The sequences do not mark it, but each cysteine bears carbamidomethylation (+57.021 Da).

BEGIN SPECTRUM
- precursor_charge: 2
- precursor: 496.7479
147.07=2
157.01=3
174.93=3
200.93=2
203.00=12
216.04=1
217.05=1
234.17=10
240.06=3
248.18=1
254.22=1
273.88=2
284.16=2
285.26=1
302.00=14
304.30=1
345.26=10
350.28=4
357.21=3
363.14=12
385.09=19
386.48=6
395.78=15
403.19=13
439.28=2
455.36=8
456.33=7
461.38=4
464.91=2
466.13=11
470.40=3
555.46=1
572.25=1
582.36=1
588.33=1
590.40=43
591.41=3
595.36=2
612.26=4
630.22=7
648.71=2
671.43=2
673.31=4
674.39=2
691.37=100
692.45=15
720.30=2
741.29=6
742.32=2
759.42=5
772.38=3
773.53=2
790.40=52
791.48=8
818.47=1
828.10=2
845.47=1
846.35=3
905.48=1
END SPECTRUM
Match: SDVTVQESK (confidence 99%)
Modified residues: none; Mass error: -1.0 ppm; Backbone bonds with an ion: 6 of 8; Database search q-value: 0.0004; Source protein: RNA-binding protein KhpB (khpB, Q01620); Protein's organism: Bacillus subtilis; Neutral mass: 991.481 Da
Explained peaks: 147.07 (y1), 234.17 (y2), 363.14 (y3), 590.40 (y5), 691.37 (y6), 790.40 (y7), 395.78 (y7++), 203.00 (b2), 302.00 (b3), 403.19 (b4), 630.22 (b6), 759.42 (b7), 846.35 (b8), 345.26 (y3-H2O), 673.31 (y6-H2O), 772.38 (y7-H2O), 284.16 (b3-H2O), 385.09 (b4-H2O), 612.26 (b6-H2O), 741.29 (b7-H2O), 591.41 (y5 13C), 692.45 (y6 13C), 773.53 (y7-H2O 13C), 791.48 (y7 13C)

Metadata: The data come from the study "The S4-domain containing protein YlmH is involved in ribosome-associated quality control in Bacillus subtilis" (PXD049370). Organism of origin: Bacillus subtilis subsp. subtilis str. 168. Recorded for this sample: strain: 168; material: cells; medium: LB; extract: anti-FLAG affinity pull-down, in-gel tryptic digest. Proteolysis was carried out with trypsin. Spectra were acquired on Q Exactive Plus. Expect fragment mass errors of up to 0.5 m/z.